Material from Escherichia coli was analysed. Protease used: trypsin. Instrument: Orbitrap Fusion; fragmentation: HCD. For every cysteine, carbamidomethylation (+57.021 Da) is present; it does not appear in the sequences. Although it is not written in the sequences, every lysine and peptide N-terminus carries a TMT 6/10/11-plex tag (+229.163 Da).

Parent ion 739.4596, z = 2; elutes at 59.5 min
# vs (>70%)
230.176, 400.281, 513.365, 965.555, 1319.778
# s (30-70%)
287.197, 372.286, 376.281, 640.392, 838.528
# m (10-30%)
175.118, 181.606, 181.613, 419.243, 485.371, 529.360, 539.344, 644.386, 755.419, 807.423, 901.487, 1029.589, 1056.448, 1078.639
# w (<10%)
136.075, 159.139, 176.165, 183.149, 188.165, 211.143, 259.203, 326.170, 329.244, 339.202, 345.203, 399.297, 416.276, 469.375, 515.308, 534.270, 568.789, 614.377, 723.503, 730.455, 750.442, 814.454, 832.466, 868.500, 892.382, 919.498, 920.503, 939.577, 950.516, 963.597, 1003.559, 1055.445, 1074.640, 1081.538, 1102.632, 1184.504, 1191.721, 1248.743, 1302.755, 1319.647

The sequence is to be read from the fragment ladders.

The precursor at m/z 739.4596, charge 2+, has a neutral mass of 1476.905 Da.

y series read C-terminus first; origin at water plus a proton (19.018):
y1 376.281: +357.263 = K(+229.16)
y2 539.344: +163.063 = Y
y3 640.392: +101.048 = T
y4 755.419: +115.027 = D
y5 868.500: +113.081 = L/I
y6 965.555: +97.055 = P
y7 1078.639: +113.084 = L/I
y8 1191.721: +113.082 = L/I
Whole peptide (MH+) minus the last y ion: 286.19 = G with the terminal +229.16

b series, N-terminal end first, starting from the mass of a proton (1.007):
b1 287.197: +286.190 = G with the terminal +229.16
b2 400.281: +113.084 = L/I
b3 513.365: +113.084 = L/I
b5 723.503: +210.138 = maybe L/I + P; order not shown
b6 838.528: +115.025 = D
b7 939.577: +101.049 = T
b8 1102.632: +163.055 = Y
Last b ion to whole peptide (MH+, less water): 357.27 = K(+229.16)

Result: GILPIDTYK, 1476.896 Da (calculated). The steps do not tell L from I, so the letters chosen there are not shown by the ladders.

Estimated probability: 99%
Fragment ions: imm(Y) 136.075, int LP-CO 183.149, int LP 211.143, a1 259.203, b1 287.197, a2 372.286, y1 376.281, b2 400.281, a3 485.371, b3 513.365, y2 539.344, y3 640.392, b5 723.503, prec-H2O^2+ 730.455, y4 755.419, b6 838.528, y5 868.500, b7 939.577, y6 965.555, y7 1078.639, b8 1102.632, y8 1191.721